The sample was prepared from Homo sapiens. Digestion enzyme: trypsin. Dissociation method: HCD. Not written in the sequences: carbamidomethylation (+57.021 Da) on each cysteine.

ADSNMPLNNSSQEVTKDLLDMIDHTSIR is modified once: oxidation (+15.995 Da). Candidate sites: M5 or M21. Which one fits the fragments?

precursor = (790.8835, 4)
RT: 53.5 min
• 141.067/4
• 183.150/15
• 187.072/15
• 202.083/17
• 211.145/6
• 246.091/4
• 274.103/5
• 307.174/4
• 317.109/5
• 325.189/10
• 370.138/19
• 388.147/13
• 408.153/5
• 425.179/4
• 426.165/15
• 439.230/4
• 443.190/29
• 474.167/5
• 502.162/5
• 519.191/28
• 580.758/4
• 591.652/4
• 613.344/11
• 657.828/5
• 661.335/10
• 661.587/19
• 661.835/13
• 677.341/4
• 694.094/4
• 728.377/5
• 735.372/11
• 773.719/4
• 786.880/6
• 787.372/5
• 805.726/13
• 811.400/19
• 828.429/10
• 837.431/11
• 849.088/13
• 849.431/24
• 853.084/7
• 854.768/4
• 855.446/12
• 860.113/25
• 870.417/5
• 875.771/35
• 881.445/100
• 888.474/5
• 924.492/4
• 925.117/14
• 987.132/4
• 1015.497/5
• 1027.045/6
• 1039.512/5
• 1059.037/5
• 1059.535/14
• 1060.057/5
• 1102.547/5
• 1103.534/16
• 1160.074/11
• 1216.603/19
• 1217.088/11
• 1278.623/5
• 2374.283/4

There is a fit between b5 at 519.191, y23+++ at 881.445 and y10 at 1216.603 and M21, and none between b5 at 519.191, y23+++ at 881.445 and y10 at 1216.603 and M5. The site is M21: ADSNMPLNNSSQEVTKDLLDM[Oxidation]IDHTSIR.

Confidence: 0.99
Fragment ions: 881.445 y23+++ | 519.191 b5 | 370.138 b4-H2O | 1216.603 y10 | 811.400 y21+++ | 202.083 internal-SN | 1103.534 y9 | 187.072 b2 | 183.150 internal-PL-CO | 925.117 y24+++ | 388.147 b4 | 849.088 y22+++ | 613.344 y5 | 837.431 y14++ | 1217.088 b22++ | 735.372 y19+++ | 325.189 internal-PLN | 828.429 y14-H2O++ | 211.145 internal-PL | 728.377 y6 | 1102.547 y19++ | 274.103 b3 | 1059.037 y18++ | 502.162 b5-NH3 | 1015.497 y17++ | 317.109 internal-DSN | 677.341 y17+++ | 924.492 y8-CH4SO | 246.091 internal-NM | 439.230 internal-PLNN | 307.174 y5++ | 591.652 y15+++